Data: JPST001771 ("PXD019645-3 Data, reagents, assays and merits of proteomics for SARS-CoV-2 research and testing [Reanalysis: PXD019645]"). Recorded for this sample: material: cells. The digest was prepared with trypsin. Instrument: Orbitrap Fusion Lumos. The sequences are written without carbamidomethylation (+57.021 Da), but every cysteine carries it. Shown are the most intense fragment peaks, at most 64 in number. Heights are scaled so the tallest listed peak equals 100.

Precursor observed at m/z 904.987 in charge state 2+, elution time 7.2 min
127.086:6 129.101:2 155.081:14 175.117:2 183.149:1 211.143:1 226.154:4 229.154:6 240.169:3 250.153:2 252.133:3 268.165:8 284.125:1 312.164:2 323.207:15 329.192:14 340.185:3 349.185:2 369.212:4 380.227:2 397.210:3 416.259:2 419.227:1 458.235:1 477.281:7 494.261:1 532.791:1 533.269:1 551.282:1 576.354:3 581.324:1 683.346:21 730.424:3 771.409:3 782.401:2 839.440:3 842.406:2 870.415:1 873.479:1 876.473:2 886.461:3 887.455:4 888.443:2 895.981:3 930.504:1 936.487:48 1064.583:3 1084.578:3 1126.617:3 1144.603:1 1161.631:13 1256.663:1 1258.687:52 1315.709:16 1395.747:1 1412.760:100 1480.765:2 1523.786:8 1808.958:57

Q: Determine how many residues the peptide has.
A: The peptide has 18 residues.

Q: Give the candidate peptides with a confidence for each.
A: GPLEPGPPKPGVPQEPGR (0.99)

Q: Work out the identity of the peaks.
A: 1412.760 y14; 1808.958 parent; 1258.687 y12; 936.487 y9; 683.346 y6; 1315.709 y13; 323.207 int PPK; 155.081 b2; 329.192 y3; 1161.631 y11; 268.165 b3; 1523.786 y15-H2O; 477.281 int PGPPK; 127.086 a2; 226.154 int PK; 369.212 a4; 1064.583 y10; 397.210 b4; 839.440 y8; 1126.617 b12; 240.169 a3; 340.185 int PLE; 771.409 y15++; 895.981 parent-H2O++; 252.133 int PGP; 380.227 int GPPK; 175.117 y1; 250.153 b3-H2O; 1480.765 b15; 349.185 int PGPP; 312.164 y3-NH3; 876.473 y17++; 581.324 y11++; 183.149 int PL-CO; 551.282 b6; 533.269 b6-H2O; 211.143 int PL; 873.479 b9; 1395.747 y14-NH3; 494.261 b5; 532.791 y10++; 284.125 int EPG; 1144.603 y11-NH3; 458.235 y4

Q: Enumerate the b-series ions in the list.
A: b2, b3, b4, b5, b6, b9, b12 and b15.

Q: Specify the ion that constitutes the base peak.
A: m/z 1412.760 is labelled y14, which refers to the last 14 residues (PGPPKPGVPQEPGR), charge 1+.

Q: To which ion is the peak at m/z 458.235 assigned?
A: m/z: 458.235 | Ion: y4 | Description: the last 4 residues (EPGR), charge 1+